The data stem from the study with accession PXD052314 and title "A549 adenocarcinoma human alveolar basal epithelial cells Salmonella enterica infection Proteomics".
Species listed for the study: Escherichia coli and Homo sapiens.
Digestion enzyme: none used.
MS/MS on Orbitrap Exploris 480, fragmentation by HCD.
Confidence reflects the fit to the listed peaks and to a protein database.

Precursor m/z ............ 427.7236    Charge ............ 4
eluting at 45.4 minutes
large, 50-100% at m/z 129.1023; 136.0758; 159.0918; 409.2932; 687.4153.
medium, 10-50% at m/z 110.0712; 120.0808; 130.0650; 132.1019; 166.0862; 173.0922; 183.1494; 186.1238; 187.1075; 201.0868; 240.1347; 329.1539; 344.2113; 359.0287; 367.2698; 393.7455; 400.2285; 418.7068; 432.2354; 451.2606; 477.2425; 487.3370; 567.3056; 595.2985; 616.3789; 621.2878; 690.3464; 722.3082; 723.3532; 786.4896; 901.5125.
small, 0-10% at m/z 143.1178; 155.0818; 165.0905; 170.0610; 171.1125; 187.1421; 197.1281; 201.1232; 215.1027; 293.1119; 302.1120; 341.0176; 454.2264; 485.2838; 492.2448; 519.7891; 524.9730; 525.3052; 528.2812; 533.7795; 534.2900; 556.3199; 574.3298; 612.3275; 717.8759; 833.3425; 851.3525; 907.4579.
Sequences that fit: {"AEKYEWDVAEARKI": 0.99}
Monoisotopic mass: 1706.8628 Da
Precursor mass error: +1.5 ppm
Intensity explained: 34%
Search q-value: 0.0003
Precursor neutral mass: 1706.865 Da
Order taken from the database: A1-E2, A11-K13
Labelled peaks: 132.1019 y1; 136.0758 immonium Y; 159.0918 immonium W; 173.0922 a2; 201.0868 b2; 344.2113 y6 2+; 393.7455 y7 2+; 451.2606 y8 2+; 485.2838 int(EARK); 487.3370 y4; 492.2448 b4; 616.3789 y5; 621.2878 b5; 687.4153 y6; 690.3464 y11 2+; 786.4896 y7; 901.5125 y8